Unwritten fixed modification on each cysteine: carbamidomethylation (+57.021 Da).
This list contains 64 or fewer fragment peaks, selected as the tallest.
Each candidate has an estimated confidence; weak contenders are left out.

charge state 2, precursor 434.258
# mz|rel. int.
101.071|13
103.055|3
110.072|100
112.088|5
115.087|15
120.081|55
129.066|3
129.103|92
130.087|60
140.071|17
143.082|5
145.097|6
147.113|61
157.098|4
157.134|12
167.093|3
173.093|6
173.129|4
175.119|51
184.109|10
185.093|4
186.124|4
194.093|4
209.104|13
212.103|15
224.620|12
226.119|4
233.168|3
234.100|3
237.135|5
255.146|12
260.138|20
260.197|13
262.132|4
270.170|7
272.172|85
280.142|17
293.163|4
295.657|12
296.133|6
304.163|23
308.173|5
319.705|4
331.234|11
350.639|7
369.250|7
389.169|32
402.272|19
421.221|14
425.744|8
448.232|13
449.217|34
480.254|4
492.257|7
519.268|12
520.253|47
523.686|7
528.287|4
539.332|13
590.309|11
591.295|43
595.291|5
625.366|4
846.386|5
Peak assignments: 110.072 is immonium H, 129.103 is y1-H2O, 147.113 is y1, 130.087 is y1-NH3, 520.253 is b5-NH3, 591.295 is b6-NH3, 449.217 is b4-NH3, 260.138 is b5-H2O++, 402.272 is y4, 280.142 is int(HAA), 212.103 is b2-H2O, 115.087 is int(AA-CO), 209.104 is int(HA), 260.197 is y2, 101.071 is a1, 539.332 is y5, 448.232 is b4-H2O, 224.620 is b4-H2O++, 295.657 is b6-H2O++, 519.268 is b5-H2O, 590.309 is b6-H2O, 331.234 is y3, 425.744 is precursor-NH3++, 270.170 is y5++, 143.082 is int(AA), 237.135 is int(VH), 308.173 is int(VHA), 319.705 is y6++
Candidate: QTVHAALK
Confidence in the match: high
Formula: C38H66N12O11
Calculated monoisotopic mass: 866.4974 Da
From protein: Phosphoenolpyruvate-protein phosphotransferase (ptsI, A0A0B7GSZ7)
Location: 489-496
Precursor neutral mass: 866.501 Da
Order not shown by the fragments: Q1-T2

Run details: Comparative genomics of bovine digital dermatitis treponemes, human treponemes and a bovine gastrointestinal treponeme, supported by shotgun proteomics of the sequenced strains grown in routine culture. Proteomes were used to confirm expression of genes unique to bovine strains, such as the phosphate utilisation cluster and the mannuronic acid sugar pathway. Sample details: material: cell pellet. Digestion protease: trypsin. Instrument used: Q Exactive.